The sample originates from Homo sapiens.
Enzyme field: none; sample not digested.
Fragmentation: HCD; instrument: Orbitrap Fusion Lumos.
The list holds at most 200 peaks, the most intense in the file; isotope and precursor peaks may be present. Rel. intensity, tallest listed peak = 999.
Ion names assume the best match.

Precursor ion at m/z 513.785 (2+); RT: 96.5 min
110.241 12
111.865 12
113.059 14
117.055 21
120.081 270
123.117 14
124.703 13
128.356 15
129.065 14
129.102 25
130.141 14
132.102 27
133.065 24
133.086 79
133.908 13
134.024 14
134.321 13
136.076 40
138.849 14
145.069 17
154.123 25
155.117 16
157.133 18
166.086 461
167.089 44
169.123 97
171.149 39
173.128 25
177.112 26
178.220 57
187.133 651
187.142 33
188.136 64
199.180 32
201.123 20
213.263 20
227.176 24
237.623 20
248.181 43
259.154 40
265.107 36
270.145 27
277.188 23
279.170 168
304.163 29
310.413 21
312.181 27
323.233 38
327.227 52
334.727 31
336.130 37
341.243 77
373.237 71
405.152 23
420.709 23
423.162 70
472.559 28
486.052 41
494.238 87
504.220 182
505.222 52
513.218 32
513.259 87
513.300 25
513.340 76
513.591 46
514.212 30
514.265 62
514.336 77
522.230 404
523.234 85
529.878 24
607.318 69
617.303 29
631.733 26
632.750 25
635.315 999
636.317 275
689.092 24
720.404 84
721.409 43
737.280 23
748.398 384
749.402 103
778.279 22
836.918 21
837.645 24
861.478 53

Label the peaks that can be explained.
166.09,y1
279.17,y2
336.13,b3
423.16,b4
522.23,b5
635.32,b6
748.40,b7
861.48,b8
405.15,b4-H2O
504.22,b5-H2O
617.30,b6-H2O
494.24,a5
607.32,a6
720.40,a7
199.18,int(LI-CO)
227.18,int(LI)
120.08,imm F
167.09,y1 isotope
505.22,b5-H2O isotope
523.23,b5 isotope
636.32,b6 isotope
721.41,a7 isotope
749.40,b7 isotope

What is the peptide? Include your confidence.
  (-17.03)-QSHSVLILF (prob. 0.99)

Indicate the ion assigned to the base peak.
Assignment for m/z 635.315: b6, i.e. the first 6 residues (QSHSVL), charge 1+.